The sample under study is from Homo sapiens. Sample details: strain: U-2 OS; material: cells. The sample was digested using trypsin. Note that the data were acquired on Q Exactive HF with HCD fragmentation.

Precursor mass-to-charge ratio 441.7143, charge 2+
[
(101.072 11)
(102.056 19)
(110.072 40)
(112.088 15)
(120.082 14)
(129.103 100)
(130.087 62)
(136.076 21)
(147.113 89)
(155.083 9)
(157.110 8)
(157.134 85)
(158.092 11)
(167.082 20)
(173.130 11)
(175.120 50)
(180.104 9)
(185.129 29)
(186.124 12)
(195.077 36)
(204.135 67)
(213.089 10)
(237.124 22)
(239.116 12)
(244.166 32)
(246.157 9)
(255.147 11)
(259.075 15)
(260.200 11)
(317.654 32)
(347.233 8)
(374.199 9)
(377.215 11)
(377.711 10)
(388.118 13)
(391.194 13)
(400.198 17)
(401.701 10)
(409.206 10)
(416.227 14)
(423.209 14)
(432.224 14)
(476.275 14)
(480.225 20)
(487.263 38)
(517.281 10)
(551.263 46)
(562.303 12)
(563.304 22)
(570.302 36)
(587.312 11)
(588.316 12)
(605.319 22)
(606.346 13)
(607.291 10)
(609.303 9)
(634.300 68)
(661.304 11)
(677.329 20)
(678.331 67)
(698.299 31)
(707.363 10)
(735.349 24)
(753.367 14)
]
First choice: ALM(ox)ASM(ox)AR
Match confidence: almost certain
Close rivals: none found
Modified residues: oxidation on M3 and oxidation on M6
Elemental formula: C34H63N11O12S2
Error: +4.7 ppm
Protein: Melanoma-associated antigen D2 (MAGED2, Q9UNF1)
Residues: 208-215
Organism: Homo sapiens
Precursor neutral mass: 881.414 Da
Peak identities: {"175.120": "y1 +R", "246.157": "y2 +A", "480.225": "y4 +SM(ox)", "551.263": "y5 +A", "698.299": "y6 +M(ox)", "185.129": "b2 +AL", "157.110": "y1-H2O", "158.092": "y1-NH3", "416.227": "y4-CH4SO", "487.263": "y5-CH4SO", "634.300": "y6-CH4SO", "157.134": "a2", "112.088": "imm(R-NH3)"}